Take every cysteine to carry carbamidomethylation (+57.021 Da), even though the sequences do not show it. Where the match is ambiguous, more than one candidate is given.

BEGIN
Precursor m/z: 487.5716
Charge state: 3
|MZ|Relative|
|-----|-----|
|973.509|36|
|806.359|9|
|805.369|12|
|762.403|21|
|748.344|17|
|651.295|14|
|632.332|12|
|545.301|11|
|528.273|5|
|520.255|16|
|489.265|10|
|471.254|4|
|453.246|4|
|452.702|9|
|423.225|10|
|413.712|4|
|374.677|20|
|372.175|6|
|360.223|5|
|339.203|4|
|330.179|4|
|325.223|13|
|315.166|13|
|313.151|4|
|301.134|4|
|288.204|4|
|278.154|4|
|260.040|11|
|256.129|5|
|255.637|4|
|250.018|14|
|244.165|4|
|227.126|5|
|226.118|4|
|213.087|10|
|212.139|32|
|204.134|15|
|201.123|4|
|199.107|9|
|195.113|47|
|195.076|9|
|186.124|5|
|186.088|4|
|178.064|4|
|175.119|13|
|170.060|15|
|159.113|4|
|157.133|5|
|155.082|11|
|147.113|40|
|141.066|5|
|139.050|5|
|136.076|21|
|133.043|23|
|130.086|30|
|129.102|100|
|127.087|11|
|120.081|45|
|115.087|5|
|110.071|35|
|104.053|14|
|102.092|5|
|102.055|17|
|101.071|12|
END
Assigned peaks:
147.113 → y1 +K
360.223 → y3 +NV
520.255 → y4 +C
651.295 → y5 +M
748.344 → y6 +P
374.677 → y6^2
805.369 → y7 +G
471.254 → b5
528.273 → b6 +G
129.102 → y1-H2O
130.086 → y1-NH3
199.107 → b2-NH3
453.246 → b5-H2O
227.126 → b5-H2O^2
255.637 → b6-H2O^2
256.129 → b6-NH3^2
313.151 → int PASG
101.071 → imm(Q)
104.053 → imm(M)
133.043 → imm(C(cam))
Putative peptide: KSPASGQGPMCNVK
Estimated confidence: 99%
Could also be: none found
Calculated mass: 1459.6912 Da; Mass error: +1.2 ppm; Organism: Homo sapiens; Measured neutral mass: 1459.693 Da; Order taken from the database: K1-S5, N12-V13

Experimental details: Sample from Homo sapiens. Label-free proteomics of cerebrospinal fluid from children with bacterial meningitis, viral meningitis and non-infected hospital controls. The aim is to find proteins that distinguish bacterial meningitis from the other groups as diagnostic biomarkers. The sample: material: cerebrospinal fluid. For digestion, trypsin was used. MS/MS acquired on Q Exactive. Processing: isotope clusters collapsed and converted to charge 1; other peaks left as measured.